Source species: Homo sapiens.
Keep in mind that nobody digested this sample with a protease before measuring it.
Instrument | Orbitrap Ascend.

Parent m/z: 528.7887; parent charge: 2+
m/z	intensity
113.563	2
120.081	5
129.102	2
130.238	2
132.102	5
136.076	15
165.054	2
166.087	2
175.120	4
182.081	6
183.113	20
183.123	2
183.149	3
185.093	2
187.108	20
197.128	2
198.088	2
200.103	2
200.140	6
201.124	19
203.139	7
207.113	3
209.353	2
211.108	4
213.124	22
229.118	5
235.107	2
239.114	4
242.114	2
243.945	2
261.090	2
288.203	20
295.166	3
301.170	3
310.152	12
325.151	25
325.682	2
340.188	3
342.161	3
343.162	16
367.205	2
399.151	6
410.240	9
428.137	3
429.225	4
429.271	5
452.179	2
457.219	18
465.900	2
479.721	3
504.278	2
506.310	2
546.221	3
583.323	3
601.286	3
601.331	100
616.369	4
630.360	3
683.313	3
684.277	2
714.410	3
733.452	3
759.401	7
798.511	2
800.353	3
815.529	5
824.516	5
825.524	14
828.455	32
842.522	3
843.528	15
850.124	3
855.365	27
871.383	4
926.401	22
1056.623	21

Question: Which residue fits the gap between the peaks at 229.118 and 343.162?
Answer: The gap is 114.044, which matches asparagine (N), residue mass 114.043.

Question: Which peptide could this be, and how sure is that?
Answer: EVNIPTDLR, confident

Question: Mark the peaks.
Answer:
175.120 y_1
201.124 a_2
211.108 b_2-H2O
229.118 b_2
288.203 y_2
301.170 y_5^2
325.151 b_3-H2O
343.162 b_3
504.278 y_4
583.323 y_5-H2O
601.331 y_5
714.410 y_6
828.455 y_7

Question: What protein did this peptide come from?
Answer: B-cell scaffold protein with ankyrin repeats (BANK1, Q8NDB2), residues 163 to 171.